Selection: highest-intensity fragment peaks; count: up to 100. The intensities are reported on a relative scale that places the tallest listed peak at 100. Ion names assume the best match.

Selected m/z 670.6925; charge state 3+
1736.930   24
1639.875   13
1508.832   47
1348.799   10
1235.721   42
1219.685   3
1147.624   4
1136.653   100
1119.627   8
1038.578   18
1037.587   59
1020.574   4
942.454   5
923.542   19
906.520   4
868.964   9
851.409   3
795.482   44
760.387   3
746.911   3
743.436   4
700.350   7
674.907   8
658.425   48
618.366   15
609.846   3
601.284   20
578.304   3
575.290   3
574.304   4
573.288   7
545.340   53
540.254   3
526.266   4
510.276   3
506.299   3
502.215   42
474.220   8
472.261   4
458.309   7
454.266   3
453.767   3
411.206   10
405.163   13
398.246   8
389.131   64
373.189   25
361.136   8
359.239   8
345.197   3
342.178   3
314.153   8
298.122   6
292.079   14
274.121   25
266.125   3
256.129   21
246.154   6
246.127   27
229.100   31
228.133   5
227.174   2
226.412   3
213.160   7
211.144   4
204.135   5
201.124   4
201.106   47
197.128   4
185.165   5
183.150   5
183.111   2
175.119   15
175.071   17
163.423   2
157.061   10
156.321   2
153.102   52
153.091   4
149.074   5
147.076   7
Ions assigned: a2 at 147.076, b2-H2O at 157.061, b2 at 175.071, y1 at 175.119, int LS-H2O at 183.111, int LV-CO at 185.165, int VP at 197.128, int PM-CO at 201.106, int LS at 201.124, int LV at 213.160, int PM at 229.100, int C(+57.02)L-CO at 246.127, y2 at 246.154, b3-H2O at 256.129, int QH at 266.125, int C(+57.02)L at 274.121, int MC(+57.02) at 292.079, int VNQ at 342.178, y3 at 359.239, int C(+57.02)LV at 373.189, int PMC(+57.02) at 389.131, y7(2+) at 398.246, int MC(+57.02)L at 405.163, y4 at 458.309, int C(+57.02)LVV at 472.261, int PMC(+57.02)L at 502.215, y5 at 545.340, int PMC(+57.02)LV at 601.284, y11-NH3(2+) at 609.846, y11(2+) at 618.366, y6 at 658.425, y12(2+) at 674.907, int PMC(+57.02)LVV at 700.350, y7 at 795.482, y15(2+) at 868.964, y8-NH3 at 906.520, y8 at 923.542, y9 at 1037.587, y10-NH3 at 1119.627, y10 at 1136.653, y11 at 1235.721, y12 at 1348.799, y13 at 1508.832, y14 at 1639.875, y15 at 1736.930
Interpretation: SSVPMC(+57.02)LVVNQHLSVLAR 0.99
Modified residues: carbamidomethylation on C6 | Intensity explained: 82% | Bonds covered: 16 of 17 | Source protein: Phosducin-like protein 2 (Pdcl2, Q78Y63) | Neutral mass: 2009.056 Da

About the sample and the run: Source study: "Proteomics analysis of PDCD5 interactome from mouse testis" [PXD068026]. Origin (species): Mus musculus. The sample: material: testis; genotype: wild type; extract: PDCD5 immunoprecipitate. Proteins were cut into peptides with trypsin. Spectra from Q Exactive Plus. The peak lists were processed by MaxQuant, which moves fragments of known charge to their 1+ m/z.